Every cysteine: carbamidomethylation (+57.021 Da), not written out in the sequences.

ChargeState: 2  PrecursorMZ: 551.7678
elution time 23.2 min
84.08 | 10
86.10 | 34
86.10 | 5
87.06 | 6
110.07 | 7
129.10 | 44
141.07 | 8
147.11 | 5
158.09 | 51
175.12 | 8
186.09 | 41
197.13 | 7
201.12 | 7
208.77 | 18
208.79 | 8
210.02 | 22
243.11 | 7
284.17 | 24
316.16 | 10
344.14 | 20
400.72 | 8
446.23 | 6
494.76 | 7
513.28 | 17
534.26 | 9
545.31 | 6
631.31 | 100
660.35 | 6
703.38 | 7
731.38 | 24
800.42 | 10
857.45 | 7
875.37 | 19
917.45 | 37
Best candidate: NAGEAFTQHK
Probability: 99%
Precursor mass error: +0.7 ppm
Explained intensity: 46%
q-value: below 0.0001
Protein match: UvrABC system protein C (uvrC, A0A9R0NV92)
Location: 356-365
Species: Amycolatopsis mediterranei
Neutral mass: 1101.521 Da
Labelled peaks: imm K-NH3 84.08; a1 87.06; imm H 110.07; y1-H2O 129.10; y1 147.11; a2 158.09; b2 186.09; b3 243.11; y2 284.17; y4 513.28; y5 660.35; y6 731.38; y8 917.45

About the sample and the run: Taxonomy: Amycolatopsis mediterranei S699. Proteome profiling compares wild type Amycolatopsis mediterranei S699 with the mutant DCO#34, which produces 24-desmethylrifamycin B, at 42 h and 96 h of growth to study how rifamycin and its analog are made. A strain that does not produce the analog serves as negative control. Sample conditions: material: cells. The digestion used trypsin. Measurements were performed with Q Exactive as the instrument.